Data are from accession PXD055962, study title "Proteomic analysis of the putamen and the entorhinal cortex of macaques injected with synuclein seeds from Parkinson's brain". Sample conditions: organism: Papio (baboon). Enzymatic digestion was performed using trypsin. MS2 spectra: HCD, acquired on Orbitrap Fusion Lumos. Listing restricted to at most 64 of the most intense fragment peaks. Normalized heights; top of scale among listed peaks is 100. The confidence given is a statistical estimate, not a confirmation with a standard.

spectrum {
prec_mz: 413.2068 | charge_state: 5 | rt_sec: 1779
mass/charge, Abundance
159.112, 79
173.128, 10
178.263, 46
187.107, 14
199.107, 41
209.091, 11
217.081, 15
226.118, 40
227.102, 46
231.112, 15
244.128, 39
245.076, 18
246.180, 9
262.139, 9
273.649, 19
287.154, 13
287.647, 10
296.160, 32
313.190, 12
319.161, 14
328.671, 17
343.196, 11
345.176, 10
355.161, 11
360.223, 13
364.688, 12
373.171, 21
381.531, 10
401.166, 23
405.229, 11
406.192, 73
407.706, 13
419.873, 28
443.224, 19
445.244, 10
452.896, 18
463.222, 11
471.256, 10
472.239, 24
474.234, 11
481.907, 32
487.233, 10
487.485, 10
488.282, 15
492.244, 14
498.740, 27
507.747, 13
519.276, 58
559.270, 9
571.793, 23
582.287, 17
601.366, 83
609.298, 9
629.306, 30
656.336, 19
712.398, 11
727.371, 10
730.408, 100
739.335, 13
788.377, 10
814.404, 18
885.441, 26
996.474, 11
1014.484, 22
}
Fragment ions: 406.19: y4; 519.28: y5; 244.13: y2-18; 481.91: y14^3; 629.31: y12^2; 419.87: y12^3; 498.74: y10-18^2; 885.44: y9; 472.24: b4; 571.79: y11^2; 1014.48: y10; 373.17: internal KDE; 656.34: y6; 443.22: y9^2; 452.90: y13^3; 814.40: y8; 328.67: y6^2; 319.16: y3; 507.75: y10^2; 407.71: y8^2; 343.20: b3; 355.16: internal KDE-18; 996.47: y10-18; 381.53: y11^3; 788.38: b7-17; 727.37: y7; 262.14: y2
Proposed peptide: VKDEFSVDKEASAHISGDK (99%)
Modifications: none | Calculated mass: 2061.0015 Da | Intensity explained: 42% | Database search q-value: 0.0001 | Observed mass: 2060.998 Da